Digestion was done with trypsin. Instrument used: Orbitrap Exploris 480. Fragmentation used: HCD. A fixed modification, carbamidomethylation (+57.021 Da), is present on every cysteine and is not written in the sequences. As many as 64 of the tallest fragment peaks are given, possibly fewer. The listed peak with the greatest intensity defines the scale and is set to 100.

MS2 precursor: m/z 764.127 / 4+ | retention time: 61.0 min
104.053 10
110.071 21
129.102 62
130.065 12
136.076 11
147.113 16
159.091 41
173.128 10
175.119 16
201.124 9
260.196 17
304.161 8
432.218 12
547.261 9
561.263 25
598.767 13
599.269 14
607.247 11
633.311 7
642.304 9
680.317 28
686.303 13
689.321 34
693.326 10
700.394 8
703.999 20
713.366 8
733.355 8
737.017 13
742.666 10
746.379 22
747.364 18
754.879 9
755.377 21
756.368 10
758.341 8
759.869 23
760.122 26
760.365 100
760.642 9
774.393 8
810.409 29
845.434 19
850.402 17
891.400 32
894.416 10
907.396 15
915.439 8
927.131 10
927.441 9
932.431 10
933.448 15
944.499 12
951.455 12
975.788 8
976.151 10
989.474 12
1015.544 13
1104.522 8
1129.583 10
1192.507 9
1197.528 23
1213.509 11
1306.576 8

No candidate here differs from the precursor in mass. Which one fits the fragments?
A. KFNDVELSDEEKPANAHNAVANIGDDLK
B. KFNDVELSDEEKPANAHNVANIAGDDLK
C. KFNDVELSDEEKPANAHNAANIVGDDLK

A fits best.

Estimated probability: 0.99
Explained peaks: 110.071 [imm(H)] | 129.102 [y1-H2O] | 147.113 [y1] | 260.196 [y2] | 547.261 [y5] | 642.304 [b17 3+] | 680.317 [b18 3+] | 703.999 [b19 3+] | 733.355 [b6] | 737.017 [b20 3+] | 759.869 [precursor-NH3 4+] | 760.122 [precursor-NH3 4+ iso1] | 774.393 [y7] | 810.409 [y16 2+] | 845.434 [y8] | 850.402 [b15-NH3 2+] | 894.416 [b16 2+] | 915.439 [b8-H2O] | 944.499 [y9] | 975.788 [y27 3+] | 1015.544 [y10] | 1104.522 [y21 2+] | 1129.583 [y11] | 1306.576 [b11]
Probable co-eluting peptide: IGEVHDGAATMDWM(ox)AQEQER (3+), giving 175.119 [y1] | 304.161 [y2] | 432.218 [y3] | 561.263 [y4] | 689.321 [y5] | 907.396 [y7] | 951.455 [b10]